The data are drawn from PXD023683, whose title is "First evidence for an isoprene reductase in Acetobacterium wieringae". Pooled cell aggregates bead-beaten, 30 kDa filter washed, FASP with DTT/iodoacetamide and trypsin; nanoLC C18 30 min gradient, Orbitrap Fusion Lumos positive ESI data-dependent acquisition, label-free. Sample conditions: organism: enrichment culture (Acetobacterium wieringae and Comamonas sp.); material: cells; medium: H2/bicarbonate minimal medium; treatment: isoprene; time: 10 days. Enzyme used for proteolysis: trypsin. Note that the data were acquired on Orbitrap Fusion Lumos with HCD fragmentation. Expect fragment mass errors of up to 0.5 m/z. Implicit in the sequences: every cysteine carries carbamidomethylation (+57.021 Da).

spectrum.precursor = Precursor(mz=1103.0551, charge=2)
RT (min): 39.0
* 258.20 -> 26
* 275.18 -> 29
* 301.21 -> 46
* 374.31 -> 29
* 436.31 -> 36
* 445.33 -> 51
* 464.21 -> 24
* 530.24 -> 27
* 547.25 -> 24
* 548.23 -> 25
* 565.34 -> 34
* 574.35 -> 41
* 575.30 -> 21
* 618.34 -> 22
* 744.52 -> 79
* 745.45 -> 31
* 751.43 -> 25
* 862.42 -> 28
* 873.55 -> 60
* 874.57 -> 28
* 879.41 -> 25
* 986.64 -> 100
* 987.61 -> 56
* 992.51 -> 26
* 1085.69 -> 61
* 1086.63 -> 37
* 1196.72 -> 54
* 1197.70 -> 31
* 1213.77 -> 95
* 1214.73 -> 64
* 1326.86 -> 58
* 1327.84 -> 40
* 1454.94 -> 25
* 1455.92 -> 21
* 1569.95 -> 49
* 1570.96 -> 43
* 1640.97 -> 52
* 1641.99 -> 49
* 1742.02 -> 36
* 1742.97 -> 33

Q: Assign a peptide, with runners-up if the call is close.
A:
1) ADNYTADQIQVLEGLEAVQK	0.99

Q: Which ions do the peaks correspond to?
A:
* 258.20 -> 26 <y2-NH3>
* 275.18 -> 29 <y2>
* 301.21 -> 46 <b3>
* 374.31 -> 29 <y3>
* 436.31 -> 36 <a4>
* 445.33 -> 51 <y4>
* 464.21 -> 24 <b4>
* 530.24 -> 27 <unknown>
* 547.25 -> 24 <b5-H2O>
* 548.23 -> 25 <b5-NH3>
* 565.34 -> 34 <b5>
* 574.35 -> 41 <y5>
* 575.30 -> 21 <unknown>
* 618.34 -> 22 <b6-H2O>
* 744.52 -> 79 <y7>
* 745.45 -> 31 <y7 M+1>
* 751.43 -> 25 <b7>
* 862.42 -> 28 <b8-NH3>
* 873.55 -> 60 <y8>
* 874.57 -> 28 <y8 M+1>
* 879.41 -> 25 <b8>
* 986.64 -> 100 <y9>
* 987.61 -> 56 <y9 M+1>
* 992.51 -> 26 <b9>
* 1085.69 -> 61 <y10>
* 1086.63 -> 37 <y10 M+1>
* 1196.72 -> 54 <y11-NH3>
* 1197.70 -> 31 <y11-NH3 M+1>
* 1213.77 -> 95 <y11>
* 1214.73 -> 64 <y11 M+1>
* 1326.86 -> 58 <y12>
* 1327.84 -> 40 <y12 M+1>
* 1454.94 -> 25 <y13>
* 1455.92 -> 21 <y13 M+1>
* 1569.95 -> 49 <y14>
* 1570.96 -> 43 <y14 M+1>
* 1640.97 -> 52 <y15>
* 1641.99 -> 49 <y15 M+1>
* 1742.02 -> 36 <y16>
* 1742.97 -> 33 <y16 M+1>

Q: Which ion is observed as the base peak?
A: At m/z 986.64 the ion is y9, which denotes the last 9 residues (LEGLEAVQK), charge 1+.

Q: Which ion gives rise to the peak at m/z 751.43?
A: m/z 751.43 is b7: the first 7 residues (ADNYTAD), charge 1+.

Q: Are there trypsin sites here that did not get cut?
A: None present.

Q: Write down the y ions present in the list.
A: y2, y3, y4, y5, y7, y8, y9, y10, y11, y12, y13, y14, y15 and y16.